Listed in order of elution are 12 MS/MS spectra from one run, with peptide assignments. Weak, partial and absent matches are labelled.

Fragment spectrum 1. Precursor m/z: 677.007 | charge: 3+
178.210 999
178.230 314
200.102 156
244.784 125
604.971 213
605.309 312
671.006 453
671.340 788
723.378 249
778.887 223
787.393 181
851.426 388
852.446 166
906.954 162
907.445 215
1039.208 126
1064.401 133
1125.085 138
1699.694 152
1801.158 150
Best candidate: QAQGAQSTSDEK[GG]RPVGQK, low / QAQGAQSTSDEKRPVGQK[GG], very low
Localization is not certain.
Labelled peaks, taking the likeliest candidate:
m/z 200.102: b2
m/z 671.006: p-H2O^3+
m/z 671.340: p-NH3^3+
m/z 723.378: y12^2+
m/z 778.887: y13-NH3^2+
m/z 787.393: y13^2+
m/z 851.426: y15^2+
m/z 906.954: y16-NH3^2+

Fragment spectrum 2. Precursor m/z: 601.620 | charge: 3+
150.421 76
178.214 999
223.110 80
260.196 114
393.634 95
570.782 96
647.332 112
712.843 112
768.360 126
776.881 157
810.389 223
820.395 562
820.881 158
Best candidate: YSQK[GG]EDKYEEEIK, medium / YSQKEDK[GG]YEEEIK, very low
Localization is not certain.
Species: Homo sapiens
Labelled peaks, taking the likeliest candidate:
m/z 223.110: a2
m/z 260.196: y2
m/z 647.332: y5
m/z 712.843: y10^2+
m/z 768.360: y11-NH3^2+
m/z 776.881: y11^2+
m/z 810.389: y6
m/z 820.395: y12^2+

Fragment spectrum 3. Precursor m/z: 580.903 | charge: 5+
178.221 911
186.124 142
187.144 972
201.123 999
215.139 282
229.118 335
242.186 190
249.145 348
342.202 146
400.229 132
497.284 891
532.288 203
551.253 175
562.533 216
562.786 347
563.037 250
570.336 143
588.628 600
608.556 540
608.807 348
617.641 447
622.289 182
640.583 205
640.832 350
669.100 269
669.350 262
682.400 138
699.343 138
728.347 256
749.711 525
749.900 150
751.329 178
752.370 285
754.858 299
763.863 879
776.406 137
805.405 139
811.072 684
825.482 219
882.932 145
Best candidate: DILK[GG]PSPGKSPGTRPEDEAEGKPPQR, medium / DILKPSPGK[GG]SPGTRPEDEAEGKPPQR, very low
Localization is not certain.
Species: Homo sapiens
Labelled peaks, taking the likeliest candidate:
m/z 201.123: a2
m/z 229.118: b2
m/z 249.145: y4^2+
m/z 342.202: b3
m/z 400.229: y3
m/z 497.284: y4
m/z 588.628: y16^3+
m/z 617.641: y17^3+
m/z 682.400: y6
m/z 805.405: y14^2+

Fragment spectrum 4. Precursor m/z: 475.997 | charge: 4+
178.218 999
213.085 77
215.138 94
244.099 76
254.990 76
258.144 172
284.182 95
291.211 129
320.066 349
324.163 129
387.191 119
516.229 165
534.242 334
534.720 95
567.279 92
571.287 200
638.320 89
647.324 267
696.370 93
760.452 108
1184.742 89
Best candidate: FNK[GG]AKPEPDILEEEK, very low / FNKAK[GG]PEPDILEEEK, very low
Localization is not certain.
Labelled peaks, taking the likeliest candidate:
m/z 258.144: y2-H2O
m/z 324.163: y5^2+
m/z 387.191: y3-H2O
m/z 516.229: y4-H2O
m/z 534.242: y4
m/z 571.287: b9^2+
m/z 647.324: y5

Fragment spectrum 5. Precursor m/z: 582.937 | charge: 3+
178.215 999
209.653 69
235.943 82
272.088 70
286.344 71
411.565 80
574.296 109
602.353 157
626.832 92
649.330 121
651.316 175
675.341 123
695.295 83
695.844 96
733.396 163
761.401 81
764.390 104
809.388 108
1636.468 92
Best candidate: [Acetyl]-AENGDNEK[GG]MAALEAK, low
Labelled peaks:
m/z 602.353: y6
m/z 695.844: y12^2+
m/z 733.396: y7

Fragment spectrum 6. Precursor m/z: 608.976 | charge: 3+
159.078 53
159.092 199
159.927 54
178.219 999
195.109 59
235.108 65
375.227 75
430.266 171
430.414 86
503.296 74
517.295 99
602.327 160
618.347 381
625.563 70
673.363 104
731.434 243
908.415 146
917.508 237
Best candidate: SAK[GG]SEYQWITSPSVK, fairly high
Share of listed intensity explained: 47%; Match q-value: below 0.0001; Species: Homo sapiens
Labelled peaks:
m/z 159.078: b2
m/z 159.092: imm W
m/z 430.266: y4
m/z 517.295: y5
m/z 618.347: y6
m/z 731.434: y7
m/z 908.415: b7
m/z 917.508: y8

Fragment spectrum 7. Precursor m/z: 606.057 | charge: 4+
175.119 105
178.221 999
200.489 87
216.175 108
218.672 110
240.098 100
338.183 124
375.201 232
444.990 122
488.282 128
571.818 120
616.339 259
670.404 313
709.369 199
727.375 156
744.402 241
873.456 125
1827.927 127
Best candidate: KTLK[GG]ATASSSAQEMEQQLAER, low / K[GG]TLKATASSSAQEMEQQLAER, very low
Localization is not certain.
Species: Homo sapiens
Labelled peaks, taking the likeliest candidate:
m/z 175.119: y1
m/z 375.201: y3
m/z 488.282: y4
m/z 571.818: b11-H2O^2+
m/z 616.339: y5
m/z 709.369: b13^2+
m/z 727.375: y6-NH3
m/z 744.402: y6
m/z 873.456: y7

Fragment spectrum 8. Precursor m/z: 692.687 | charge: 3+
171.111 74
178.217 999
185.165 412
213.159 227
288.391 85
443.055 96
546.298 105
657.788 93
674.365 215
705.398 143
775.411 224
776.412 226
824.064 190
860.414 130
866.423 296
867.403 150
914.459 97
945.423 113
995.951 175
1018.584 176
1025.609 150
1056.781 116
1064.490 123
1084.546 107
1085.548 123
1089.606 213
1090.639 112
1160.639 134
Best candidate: LVEAEMDGAAAAK[GG]QVM[Oxidation]ALK, fairly high
Share of listed intensity explained: 27%; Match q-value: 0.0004; Species: Homo sapiens
Labelled peaks:
m/z 185.165: a2
m/z 213.159: b2
m/z 705.398: y6
m/z 1018.584: y8
m/z 1025.609: y9-CH4SO
m/z 1089.606: y9
m/z 1160.639: y10

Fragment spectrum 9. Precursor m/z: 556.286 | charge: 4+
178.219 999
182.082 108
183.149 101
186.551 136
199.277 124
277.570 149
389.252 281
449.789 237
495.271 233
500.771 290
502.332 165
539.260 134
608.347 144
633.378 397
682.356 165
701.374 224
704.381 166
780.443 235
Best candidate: MKIPETLEEDQQFMLK[GG]K, fairly high
Share of listed intensity explained: 29%; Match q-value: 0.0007; Species: Homo sapiens
Labelled peaks:
m/z 389.252: y2
m/z 502.332: y3
m/z 633.378: y4
m/z 682.356: b6-H2O
m/z 780.443: y5

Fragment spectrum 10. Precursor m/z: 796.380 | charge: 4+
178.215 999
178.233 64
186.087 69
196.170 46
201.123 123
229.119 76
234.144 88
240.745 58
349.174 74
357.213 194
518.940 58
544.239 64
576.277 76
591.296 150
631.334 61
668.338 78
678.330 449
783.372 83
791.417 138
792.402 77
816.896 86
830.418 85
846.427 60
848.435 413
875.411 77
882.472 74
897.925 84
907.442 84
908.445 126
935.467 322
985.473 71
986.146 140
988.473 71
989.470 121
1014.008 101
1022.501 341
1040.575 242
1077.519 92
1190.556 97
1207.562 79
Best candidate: KVEPWK[GG]EQFFESYYGQSSGLSLEDSK, fairly high
Share of listed intensity explained: 55%; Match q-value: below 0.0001; Species: Homo sapiens
Labelled peaks:
m/z 186.087: GQ internal
m/z 201.123: LS internal
m/z 229.119: VE internal
m/z 234.144: y2
m/z 349.174: y3
m/z 357.213: b3
m/z 591.296: y5
m/z 678.330: y6
m/z 783.372: PWK[GG]EQ internal
m/z 791.417: y7
m/z 816.896: b12-NH3^2+
m/z 830.418: y8-H2O
m/z 848.435: y8
m/z 875.411: y16^2+
m/z 882.472: b6
m/z 897.925: b13-H2O^2+
m/z 935.467: y9
m/z 988.473: b14^2+
m/z 1022.501: y10
m/z 1190.556: y12-NH3
m/z 1207.562: y12

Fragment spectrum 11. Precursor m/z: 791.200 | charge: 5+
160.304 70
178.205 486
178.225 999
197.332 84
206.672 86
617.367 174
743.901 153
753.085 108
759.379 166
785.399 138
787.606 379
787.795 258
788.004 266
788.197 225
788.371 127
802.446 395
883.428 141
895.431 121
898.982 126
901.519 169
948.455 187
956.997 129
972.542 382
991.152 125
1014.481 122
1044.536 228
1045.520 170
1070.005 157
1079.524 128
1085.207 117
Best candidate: QMLQGKPLADTM[Oxidation]RPDTLQDYFGQSK[GG]AVGQDTLLR, very low / QM[Oxidation]LQGKPLADTMRPDTLQDYFGQSK[GG]AVGQDTLLR, very low
Localization is not certain.
Labelled peaks, taking the likeliest candidate:
m/z 617.367: y5
m/z 743.901: y13^2+
m/z 787.606: p-H2O^5+
m/z 787.795: p-NH3^5+
m/z 802.446: y7
m/z 898.982: y15^2+
m/z 901.519: y8
m/z 948.455: b17-NH3^2+
m/z 956.997: b17^2+
m/z 972.542: y9
m/z 1070.005: b19-NH3^2+

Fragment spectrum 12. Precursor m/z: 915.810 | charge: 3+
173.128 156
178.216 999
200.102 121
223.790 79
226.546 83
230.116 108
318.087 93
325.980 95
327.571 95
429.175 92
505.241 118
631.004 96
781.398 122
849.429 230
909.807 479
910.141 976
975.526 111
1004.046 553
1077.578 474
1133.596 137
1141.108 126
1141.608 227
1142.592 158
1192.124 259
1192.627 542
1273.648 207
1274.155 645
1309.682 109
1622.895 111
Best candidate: QAYTQFGGK[GG]RPFGVSLLYIGWDK, fairly high
Share of listed intensity explained: 58%; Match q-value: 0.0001; Species: Homo sapiens
Labelled peaks:
m/z 200.102: b2
m/z 230.116: TQ internal
m/z 505.241: y4
m/z 781.398: y6
m/z 909.807: p-H2O^3+
m/z 910.141: p-NH3^3+
m/z 975.526: y16^2+
m/z 1004.046: y17^2+
m/z 1077.578: y18^2+
m/z 1141.108: b20-NH3^2+
m/z 1141.608: y19^2+
m/z 1192.124: y20^2+
m/z 1192.627: y20^2+ M+1
m/z 1273.648: y21^2+

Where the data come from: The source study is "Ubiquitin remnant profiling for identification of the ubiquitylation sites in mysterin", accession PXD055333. The sample under study is from Homo sapiens. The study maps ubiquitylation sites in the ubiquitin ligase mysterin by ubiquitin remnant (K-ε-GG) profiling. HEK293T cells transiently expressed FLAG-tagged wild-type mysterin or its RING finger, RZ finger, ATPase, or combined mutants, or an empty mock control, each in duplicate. Recorded for this sample: strain: HEK293T; material: cells; extract: K-ε-GG ubiquitin remnant peptide enrichment. Proteins were cut into peptides with trypsin. Fragmentation was carried out by HCD, with Orbitrap Fusion Lumos as the instrument.